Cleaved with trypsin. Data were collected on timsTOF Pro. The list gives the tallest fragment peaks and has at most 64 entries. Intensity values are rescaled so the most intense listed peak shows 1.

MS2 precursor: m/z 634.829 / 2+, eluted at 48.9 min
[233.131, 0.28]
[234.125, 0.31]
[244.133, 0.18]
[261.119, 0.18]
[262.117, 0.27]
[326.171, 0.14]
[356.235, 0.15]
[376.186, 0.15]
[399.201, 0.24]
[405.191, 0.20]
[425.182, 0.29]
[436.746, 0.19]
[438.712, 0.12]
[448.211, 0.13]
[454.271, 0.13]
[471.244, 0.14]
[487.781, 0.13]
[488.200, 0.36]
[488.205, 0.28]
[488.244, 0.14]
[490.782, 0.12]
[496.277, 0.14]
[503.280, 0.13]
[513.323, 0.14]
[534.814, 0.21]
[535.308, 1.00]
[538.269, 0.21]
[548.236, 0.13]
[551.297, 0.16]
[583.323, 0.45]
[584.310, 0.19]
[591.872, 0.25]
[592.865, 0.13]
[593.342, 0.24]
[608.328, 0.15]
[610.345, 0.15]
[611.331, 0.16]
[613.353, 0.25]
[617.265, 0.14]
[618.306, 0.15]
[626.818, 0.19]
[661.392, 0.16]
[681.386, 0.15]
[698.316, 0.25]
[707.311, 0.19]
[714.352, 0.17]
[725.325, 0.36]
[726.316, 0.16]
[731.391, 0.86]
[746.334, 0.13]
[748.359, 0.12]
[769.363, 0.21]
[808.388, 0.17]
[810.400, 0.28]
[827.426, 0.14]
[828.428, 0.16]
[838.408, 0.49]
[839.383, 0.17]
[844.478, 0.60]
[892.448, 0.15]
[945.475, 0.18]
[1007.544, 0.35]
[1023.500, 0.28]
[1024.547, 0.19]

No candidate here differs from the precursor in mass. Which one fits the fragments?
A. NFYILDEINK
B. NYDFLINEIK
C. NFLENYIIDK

A: NFYILDEINK. Matched ions (b and y): 8 for A, 2 for B and 2 for C.

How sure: high, 99%
Peak assignments: 503.280 y4, 618.306 y5, 731.391 y6, 844.478 y7, 1007.544 y8, 262.117 b2, 425.182 b3, 538.269 b4, 244.133 y2-NH3, 748.359 b6-H2O, 234.125 a2, 471.244 int(ILDE)